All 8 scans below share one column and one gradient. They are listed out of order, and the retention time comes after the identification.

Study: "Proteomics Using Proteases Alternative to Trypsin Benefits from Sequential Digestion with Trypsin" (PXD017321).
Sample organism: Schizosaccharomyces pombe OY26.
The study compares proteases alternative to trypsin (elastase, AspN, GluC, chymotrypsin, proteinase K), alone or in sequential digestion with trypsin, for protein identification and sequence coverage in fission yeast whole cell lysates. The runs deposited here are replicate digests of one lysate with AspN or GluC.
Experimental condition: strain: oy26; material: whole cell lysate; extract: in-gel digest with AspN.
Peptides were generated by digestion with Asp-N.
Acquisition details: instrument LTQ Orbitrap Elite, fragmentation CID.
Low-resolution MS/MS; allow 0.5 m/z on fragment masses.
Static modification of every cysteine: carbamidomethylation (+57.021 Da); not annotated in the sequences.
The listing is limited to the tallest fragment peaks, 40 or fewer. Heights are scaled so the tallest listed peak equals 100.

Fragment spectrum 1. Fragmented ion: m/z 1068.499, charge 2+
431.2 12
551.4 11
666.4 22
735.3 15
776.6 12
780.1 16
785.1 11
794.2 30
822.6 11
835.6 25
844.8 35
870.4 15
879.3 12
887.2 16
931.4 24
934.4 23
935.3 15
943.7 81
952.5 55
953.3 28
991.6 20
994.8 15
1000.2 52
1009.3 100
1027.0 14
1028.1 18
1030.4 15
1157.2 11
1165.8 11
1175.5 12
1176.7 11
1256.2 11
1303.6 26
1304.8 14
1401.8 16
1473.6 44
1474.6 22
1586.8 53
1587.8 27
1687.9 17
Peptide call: DHQPPCPVDEQGLLTSEIT [very high]
Labelled peaks: 431.2 y4-H2O; 735.3 b6; 776.6 y7; 794.2 b14^2; 844.8 b15^2; 931.4 b8; 952.5 b17^2; 1000.2 b18-H2O^2; 1009.3 b18^2; 1175.5 b10; 1176.7 b10 isotope; 1303.6 b11; 1401.8 y13; 1473.6 b13; 1474.6 b13 isotope; 1586.8 b14; 1587.8 b14 isotope; 1687.9 b15
Retention time: 98.0 min

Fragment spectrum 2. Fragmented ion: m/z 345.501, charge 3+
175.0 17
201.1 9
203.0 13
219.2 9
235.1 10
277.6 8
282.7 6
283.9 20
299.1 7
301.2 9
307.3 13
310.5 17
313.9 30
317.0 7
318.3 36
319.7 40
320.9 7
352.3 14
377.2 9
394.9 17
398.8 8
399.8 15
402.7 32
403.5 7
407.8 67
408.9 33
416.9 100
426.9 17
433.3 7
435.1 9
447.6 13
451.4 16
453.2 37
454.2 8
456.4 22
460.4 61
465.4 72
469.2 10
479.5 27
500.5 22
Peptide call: DSEHLPHIS [very high]
Labelled peaks: 175.0 a2; 203.0 b2; 219.2 y2; 235.1 b4^2; 282.7 b5-H2O^2; 283.9 y5^2; 352.3 y6^2; 416.9 y7^2; 453.2 y4; 454.2 y4 isotope; 460.4 y8^2; 465.4 b8^2; 469.2 b4
Retention time: 52.4 min

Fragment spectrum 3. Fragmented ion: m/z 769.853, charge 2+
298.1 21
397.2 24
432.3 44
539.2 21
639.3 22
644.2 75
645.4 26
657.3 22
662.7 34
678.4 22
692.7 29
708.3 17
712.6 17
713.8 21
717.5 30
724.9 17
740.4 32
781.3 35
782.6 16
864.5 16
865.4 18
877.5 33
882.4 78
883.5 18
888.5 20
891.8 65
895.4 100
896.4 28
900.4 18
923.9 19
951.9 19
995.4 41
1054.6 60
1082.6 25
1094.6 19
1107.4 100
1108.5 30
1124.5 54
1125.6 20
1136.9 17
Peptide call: DVTVELTHPDPNDS [very high]
Labelled peaks: 298.1 b3-H2O; 397.2 b4-H2O; 639.3 b6-H2O; 644.2 y6; 657.3 b6; 662.7 y12^2; 712.6 y13^2; 717.5 b13^2; 740.4 b7-H2O; 781.3 y7; 865.4 y8-NH3; 877.5 b8-H2O; 882.4 y8; 883.5 y8 isotope; 895.4 b8; 896.4 b8 isotope; 995.4 y9; 1107.4 b10; 1108.5 b10 isotope; 1124.5 y10; 1125.6 y10 isotope
Retention time: 78.7 min

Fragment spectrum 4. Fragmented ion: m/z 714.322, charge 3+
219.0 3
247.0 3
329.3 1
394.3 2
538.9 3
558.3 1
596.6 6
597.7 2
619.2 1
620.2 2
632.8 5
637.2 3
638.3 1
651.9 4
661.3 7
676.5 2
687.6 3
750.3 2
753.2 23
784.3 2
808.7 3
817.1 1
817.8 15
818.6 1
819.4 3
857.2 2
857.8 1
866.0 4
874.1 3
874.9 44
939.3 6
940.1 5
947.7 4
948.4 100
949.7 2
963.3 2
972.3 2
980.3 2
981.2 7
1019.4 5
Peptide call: DMFNEIAEDKENFKTFY [very high]
Labelled peaks: 219.0 a2; 247.0 b2; 538.9 y8^2; 558.3 y4; 620.2 b5-NH3; 637.2 b5; 638.3 b5 isotope; 651.9 y10-H2O^2; 750.3 b6; 753.2 y12^2; 817.8 y13^2; 819.4 y6; 874.9 y14^2; 948.4 y7
Retention time: 103.7 min

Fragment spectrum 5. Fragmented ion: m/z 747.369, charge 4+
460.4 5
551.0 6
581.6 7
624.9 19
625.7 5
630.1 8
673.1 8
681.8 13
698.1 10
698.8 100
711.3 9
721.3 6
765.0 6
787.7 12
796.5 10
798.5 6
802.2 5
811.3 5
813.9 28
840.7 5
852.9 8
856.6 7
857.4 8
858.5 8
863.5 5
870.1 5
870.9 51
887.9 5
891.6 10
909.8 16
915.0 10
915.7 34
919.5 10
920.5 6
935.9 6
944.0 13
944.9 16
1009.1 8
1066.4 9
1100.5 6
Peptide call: DQAVRDTANEFNMVFSEIPLRLFHH [very high]
Labelled peaks: 460.4 y7^2; 581.6 y9^2; 698.8 y11^2; 796.5 b14^2; 813.9 y13^2; 857.4 b8; 870.1 b15^2; 870.9 y14^2; 891.6 y22^3; 919.5 y7; 920.5 y7 isotope; 944.0 y15^2; 944.9 b24^3; 1100.5 b10
Retention time: 117.1 min

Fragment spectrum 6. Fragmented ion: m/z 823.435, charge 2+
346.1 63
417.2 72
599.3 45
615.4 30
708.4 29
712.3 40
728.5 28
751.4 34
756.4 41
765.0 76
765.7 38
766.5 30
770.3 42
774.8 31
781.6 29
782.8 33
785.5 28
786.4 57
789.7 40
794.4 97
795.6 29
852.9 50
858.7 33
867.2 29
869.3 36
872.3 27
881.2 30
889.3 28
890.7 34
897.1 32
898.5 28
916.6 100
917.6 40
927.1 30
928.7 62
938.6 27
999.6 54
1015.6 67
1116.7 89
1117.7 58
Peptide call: DDDAITVLQETKKAV [very high]
Labelled peaks: 346.1 b3; 417.2 b4; 615.4 y11^2; 708.4 y13^2; 785.5 y7-H2O; 898.5 y8-H2O; 916.6 y8; 917.6 y8 isotope; 1015.6 y9; 1116.7 y10; 1117.7 y10 isotope
Retention time: 83.6 min

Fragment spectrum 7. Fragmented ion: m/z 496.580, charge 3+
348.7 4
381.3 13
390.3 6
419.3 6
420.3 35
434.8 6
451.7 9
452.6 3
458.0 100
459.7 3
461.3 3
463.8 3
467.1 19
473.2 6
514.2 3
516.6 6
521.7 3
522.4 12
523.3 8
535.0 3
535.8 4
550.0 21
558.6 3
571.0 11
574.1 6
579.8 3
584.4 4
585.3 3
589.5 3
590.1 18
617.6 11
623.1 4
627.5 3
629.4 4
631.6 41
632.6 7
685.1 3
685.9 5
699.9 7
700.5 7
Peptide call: DDVDRVLREYHA [very high]
Labelled peaks: 390.3 y3; 420.3 y10^3; 467.1 b11^3; 522.4 y8^2; 550.0 b9^2; 571.0 y9-H2O^2; 631.6 b10^2; 700.5 b6
Retention time: 68.6 min

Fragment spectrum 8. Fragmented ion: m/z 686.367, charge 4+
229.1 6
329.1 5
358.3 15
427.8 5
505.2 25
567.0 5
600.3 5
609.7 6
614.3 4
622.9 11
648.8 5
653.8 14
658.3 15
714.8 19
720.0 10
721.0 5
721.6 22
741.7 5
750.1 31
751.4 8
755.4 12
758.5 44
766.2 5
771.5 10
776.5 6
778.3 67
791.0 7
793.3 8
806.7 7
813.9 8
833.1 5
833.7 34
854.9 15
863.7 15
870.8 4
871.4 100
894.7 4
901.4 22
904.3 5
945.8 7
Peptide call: DNKCSWIINLALAKCTPEQRVIL [very high]
Labelled peaks: 358.3 b3; 658.3 y11^2 or b11^2; 714.8 y12^2; 750.1 y13^2; 806.7 y14^2; 833.7 b21^3; 854.9 y7 or y15-H2O^2; 863.7 y15^2; 871.4 b22^3; 894.7 b15^2
Retention time: 104.8 min